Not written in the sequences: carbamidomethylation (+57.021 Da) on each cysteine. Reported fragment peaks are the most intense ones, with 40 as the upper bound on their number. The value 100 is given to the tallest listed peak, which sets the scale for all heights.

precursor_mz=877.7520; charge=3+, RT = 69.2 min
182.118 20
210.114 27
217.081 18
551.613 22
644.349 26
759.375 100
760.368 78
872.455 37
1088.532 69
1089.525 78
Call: N(+0.98)ANDGISVAQTTEGALSEIN(+0.98)NNLQR
Estimated confidence: 25%
Lower-ranked matches: NAN(+0.98)DGISVAQTTEGALSEIN(+0.98)NNLQR, probability 20%; other, probability 55%
Positional isomers that this scan does not fully resolve.
Fragment annotation (top candidate):
mz,ion
644.349,y5+
759.375,y6+
872.455,y7+
1088.532,y9+
217.081,internal SE

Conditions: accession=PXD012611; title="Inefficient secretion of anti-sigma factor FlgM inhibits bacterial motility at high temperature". In terms of species, the sample is from Escherichia coli. Recorded for this sample: run type: fraction series; material: cells; pool: peptides of all growth temperatures (37°C and 42°C); extract: high pH reversed-phase peptide fraction. Cleavage enzyme: trypsin. Instrument for these spectra: Q Exactive.